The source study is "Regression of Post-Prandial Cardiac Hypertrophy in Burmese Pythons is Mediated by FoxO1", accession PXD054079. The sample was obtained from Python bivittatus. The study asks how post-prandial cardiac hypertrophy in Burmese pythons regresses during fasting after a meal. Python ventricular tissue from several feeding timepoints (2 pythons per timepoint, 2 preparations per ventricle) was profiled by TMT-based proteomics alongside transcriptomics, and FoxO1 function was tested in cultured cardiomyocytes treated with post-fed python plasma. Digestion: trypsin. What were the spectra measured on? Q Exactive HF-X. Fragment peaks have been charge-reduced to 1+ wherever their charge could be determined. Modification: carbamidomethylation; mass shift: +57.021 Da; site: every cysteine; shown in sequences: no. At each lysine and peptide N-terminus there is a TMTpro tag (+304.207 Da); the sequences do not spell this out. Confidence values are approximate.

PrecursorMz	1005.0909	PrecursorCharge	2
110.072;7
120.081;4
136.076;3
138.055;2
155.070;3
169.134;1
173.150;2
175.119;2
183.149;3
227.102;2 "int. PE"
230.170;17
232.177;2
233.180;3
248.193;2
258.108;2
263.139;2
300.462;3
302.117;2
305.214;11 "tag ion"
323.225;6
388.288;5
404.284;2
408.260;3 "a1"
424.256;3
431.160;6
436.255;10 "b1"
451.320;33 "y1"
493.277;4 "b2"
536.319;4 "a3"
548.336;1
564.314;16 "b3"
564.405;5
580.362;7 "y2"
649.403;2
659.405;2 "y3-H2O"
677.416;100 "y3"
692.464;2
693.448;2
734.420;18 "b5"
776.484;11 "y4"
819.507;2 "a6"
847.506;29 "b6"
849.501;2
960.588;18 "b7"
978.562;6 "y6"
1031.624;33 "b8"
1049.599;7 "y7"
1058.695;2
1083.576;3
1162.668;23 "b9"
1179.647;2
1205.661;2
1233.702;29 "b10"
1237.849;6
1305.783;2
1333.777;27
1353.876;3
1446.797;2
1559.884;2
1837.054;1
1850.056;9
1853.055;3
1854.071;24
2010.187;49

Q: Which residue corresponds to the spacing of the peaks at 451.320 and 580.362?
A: The spacing comes out at 129.042. That corresponds to glutamate (E), residue mass 129.043.

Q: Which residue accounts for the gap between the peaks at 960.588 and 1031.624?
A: Delta = 71.036; match: alanine (A) (residue mass 71.037).

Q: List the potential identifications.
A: MGALGLLAMAVPEK [confident]

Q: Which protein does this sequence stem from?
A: Short-chain specific acyl-CoA dehydrogenase, mitochondrial (ACADS, A0A9F5IRZ8), residues 40 to 53.

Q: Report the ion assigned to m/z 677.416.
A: That peak, m/z 677.416, is y3: the last 3 residues (PEK), charge 1+.

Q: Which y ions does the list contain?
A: y1, y2, y3, y4, y6 and y7.

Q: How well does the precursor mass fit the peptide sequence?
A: Error -1.9 ppm vs. calculated m/z 1005.0928.